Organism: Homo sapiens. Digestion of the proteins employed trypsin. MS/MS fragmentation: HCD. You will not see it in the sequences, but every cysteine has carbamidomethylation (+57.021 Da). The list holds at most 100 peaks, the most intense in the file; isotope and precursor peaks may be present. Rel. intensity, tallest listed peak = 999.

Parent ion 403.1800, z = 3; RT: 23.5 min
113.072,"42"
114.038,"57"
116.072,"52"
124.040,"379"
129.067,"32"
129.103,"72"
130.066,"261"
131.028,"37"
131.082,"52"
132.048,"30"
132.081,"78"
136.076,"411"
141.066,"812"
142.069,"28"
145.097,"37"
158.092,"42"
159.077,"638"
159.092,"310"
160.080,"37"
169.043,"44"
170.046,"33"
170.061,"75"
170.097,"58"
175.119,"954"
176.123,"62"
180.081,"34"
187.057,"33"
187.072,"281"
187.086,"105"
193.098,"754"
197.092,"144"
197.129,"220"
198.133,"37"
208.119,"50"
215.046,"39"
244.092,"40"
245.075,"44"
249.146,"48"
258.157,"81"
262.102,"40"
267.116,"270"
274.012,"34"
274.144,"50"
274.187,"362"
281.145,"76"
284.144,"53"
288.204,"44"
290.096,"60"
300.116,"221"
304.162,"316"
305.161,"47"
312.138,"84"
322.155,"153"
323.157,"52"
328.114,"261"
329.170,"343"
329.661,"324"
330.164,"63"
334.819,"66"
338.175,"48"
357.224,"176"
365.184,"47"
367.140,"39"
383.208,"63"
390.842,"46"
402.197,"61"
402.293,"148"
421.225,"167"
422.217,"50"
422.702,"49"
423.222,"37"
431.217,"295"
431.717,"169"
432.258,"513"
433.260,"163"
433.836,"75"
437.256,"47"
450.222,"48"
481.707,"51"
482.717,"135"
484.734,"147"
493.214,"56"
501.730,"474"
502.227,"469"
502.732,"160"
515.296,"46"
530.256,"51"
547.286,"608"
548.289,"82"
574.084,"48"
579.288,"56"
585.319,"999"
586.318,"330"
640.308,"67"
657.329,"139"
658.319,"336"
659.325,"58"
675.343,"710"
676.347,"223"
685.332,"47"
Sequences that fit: {"GECWQDKER": 0.90}
Modified residues: only the fixed ones
Molecular formula: C49H74N16O18S
Precursor error: +7.8 ppm
Share of listed intensity explained: 41%
Cleavages seen: 7 of 8
Source protein: Phenylethanolamine N-methyltransferase (PNMT, P11086)
Neutral mass: 1206.518 Da
Stretches of unproven order: G1-E2
Ions assigned:
y1	175.119
y5	675.343
a2	159.077
y4	547.286
y3	432.258
y5-H2O++	329.170
y5-NH3	658.319
y5-NH3++	329.661
y2	304.162
immonium W	159.092
y6++	431.217
b2	187.072
y5 13C	676.347
y6++ 13C	431.717
y3 13C	433.260
y5-H2O	657.329
y4 13C	548.289
y5-NH3++ 13C	330.164
y1 13C	176.123
y5-NH3 13C	659.325
y4-NH3	530.256
y4++	274.144
y3-NH3++	208.119
y6-NH3++	422.702
y5++	338.175
y1-NH3	158.092
int(QD)	244.092
a2 13C	160.080